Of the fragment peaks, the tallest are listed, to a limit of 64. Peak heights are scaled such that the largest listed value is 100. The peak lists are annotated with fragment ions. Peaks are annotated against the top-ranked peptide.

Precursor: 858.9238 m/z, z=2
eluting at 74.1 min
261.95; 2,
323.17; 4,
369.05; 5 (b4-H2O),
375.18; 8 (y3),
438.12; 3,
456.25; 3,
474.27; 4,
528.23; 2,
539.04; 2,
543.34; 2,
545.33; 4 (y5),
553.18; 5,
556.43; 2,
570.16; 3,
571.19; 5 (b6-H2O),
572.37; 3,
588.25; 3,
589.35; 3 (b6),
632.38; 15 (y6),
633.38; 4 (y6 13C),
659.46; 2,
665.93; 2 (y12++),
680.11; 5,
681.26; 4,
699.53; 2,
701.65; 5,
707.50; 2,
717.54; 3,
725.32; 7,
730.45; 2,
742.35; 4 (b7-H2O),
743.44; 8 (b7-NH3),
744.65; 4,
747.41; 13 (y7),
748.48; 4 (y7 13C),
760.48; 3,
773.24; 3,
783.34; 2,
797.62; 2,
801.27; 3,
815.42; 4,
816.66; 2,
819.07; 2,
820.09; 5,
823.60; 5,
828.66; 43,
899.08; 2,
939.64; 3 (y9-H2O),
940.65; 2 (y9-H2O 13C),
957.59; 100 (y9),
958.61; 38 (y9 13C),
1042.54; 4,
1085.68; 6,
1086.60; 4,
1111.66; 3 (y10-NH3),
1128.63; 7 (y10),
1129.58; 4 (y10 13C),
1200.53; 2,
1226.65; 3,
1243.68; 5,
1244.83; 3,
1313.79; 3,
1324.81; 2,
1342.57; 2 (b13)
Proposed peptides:
#1 EGEASDK[+43.0058]PIDSAVLSR (prob. 0.90)
PTMs: carbamylation on K7 | Molecular formula: C70H117N21O29 | Error: +0.3 ppm | Intensity explained: 57% | Neutral mass: 1715.833 Da

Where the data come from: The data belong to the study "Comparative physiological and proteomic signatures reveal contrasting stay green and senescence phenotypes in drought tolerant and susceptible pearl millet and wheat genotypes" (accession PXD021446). The study's record names Triticum aestivum and [Pennisetum] glaucum subsp. monodii. Conditions of this sample: extract: total protein, SDS-PAGE pre-fractionated, in-gel tryptic digest. Proteolysis: trypsin. These are CID spectra acquired on LTQ Orbitrap Elite. Fragment masses are of low resolution, good to about 0.5 m/z.